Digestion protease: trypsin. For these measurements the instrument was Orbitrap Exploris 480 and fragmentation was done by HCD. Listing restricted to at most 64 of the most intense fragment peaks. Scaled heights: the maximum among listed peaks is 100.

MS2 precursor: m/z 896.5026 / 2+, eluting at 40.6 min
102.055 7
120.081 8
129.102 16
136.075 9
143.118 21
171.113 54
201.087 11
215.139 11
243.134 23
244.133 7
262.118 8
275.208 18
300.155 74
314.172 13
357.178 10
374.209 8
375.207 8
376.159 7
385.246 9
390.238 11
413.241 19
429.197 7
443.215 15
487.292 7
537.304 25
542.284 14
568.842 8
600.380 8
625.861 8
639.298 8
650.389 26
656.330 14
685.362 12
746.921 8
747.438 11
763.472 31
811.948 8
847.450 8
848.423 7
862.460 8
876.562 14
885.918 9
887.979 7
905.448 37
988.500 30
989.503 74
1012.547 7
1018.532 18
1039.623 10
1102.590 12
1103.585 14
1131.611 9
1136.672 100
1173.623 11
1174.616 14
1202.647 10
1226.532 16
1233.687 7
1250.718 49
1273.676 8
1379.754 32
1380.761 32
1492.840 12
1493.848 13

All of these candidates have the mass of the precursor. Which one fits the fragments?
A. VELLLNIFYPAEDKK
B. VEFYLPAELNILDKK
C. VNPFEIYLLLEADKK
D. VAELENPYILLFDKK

D, peptide VAELENPYILLFDKK.

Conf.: confident, 99%
Peak labels: y(2) (275.208), y(3) (390.238), y(4) (537.304), y(5) (650.389), y(6) (763.472), y(7) (876.562), y(8) (1039.623), y(9) (1136.672), y(9)^2 (568.842), y(10) (1250.718), y(10)^2 (625.861), y(11) (1379.754), y(12) (1492.840), y(12)^2 (746.921), b(2) (171.113), b(3) (300.155), b(4) (413.241), b(5) (542.284), b(6) (656.330), y(1)-H2O (129.102), y(10)-NH3 (1233.687), b(6)-NH3 (639.298), a(2) (143.118), a(4) (385.246), precursor-NH3^2 (887.979), internal-AE (201.087), internal-EL-CO (215.139), internal-EL (243.134), internal-AEL (314.172), internal-LEN (357.178), internal-PYI (374.209), internal-AELE (443.215), internal-PYIL (487.292), internal-PYILL (600.380), imm E (102.055), imm F (120.081), imm Y (136.075), y(11) M+1 (1380.761), y(12) M+1 (1493.848)